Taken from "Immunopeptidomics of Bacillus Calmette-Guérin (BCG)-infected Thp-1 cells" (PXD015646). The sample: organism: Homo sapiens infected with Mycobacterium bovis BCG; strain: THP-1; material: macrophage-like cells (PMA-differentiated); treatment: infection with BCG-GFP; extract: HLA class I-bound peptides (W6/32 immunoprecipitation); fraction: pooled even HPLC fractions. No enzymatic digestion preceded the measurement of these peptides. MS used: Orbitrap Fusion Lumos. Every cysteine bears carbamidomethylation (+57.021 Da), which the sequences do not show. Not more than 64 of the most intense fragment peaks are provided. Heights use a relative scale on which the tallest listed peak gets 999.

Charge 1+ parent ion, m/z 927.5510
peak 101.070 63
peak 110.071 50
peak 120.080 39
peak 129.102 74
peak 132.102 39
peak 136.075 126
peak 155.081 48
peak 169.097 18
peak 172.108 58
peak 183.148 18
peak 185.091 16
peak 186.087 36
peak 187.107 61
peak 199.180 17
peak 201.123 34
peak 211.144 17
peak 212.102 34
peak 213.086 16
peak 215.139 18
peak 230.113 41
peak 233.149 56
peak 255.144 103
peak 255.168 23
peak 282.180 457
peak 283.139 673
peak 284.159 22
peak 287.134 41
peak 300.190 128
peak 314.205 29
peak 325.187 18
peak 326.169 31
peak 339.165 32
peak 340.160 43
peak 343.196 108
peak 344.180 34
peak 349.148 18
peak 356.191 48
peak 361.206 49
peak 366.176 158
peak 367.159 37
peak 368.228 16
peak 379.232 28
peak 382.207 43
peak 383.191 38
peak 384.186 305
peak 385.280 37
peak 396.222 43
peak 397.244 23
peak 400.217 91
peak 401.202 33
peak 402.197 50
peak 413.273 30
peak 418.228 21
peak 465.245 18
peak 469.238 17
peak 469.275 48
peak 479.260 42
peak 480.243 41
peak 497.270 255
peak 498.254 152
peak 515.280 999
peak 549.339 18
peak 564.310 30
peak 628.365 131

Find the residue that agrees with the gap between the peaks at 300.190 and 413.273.
The observed gap, 113.083, agrees with the residue mass of leucine or isoleucine (L/I), 113.084.

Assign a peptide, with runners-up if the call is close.
VSILPGQTL (0.99)

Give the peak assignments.
515.280 y5 | 283.139 internal-PGQ | 384.186 internal-PGQT | 497.270 y5-H2O | 498.254 y5-NH3 | 628.365 y6 | 300.190 b3 | 343.196 y3-H2O | 400.217 y4-H2O | 101.070 imm Q | 187.107 b2 | 233.149 y2 | 361.206 y3 | 396.222 internal-LPGQ | 287.134 internal-GQT | 132.102 y1 | 385.280 a4 | 401.202 y4-NH3 | 413.273 b4 | 314.205 internal-SIL | 418.228 y4 | 549.339 b6-H2O | 215.139 y2-H2O

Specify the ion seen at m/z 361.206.
m/z 361.206 is y3: the last 3 residues (QTL), charge 1+.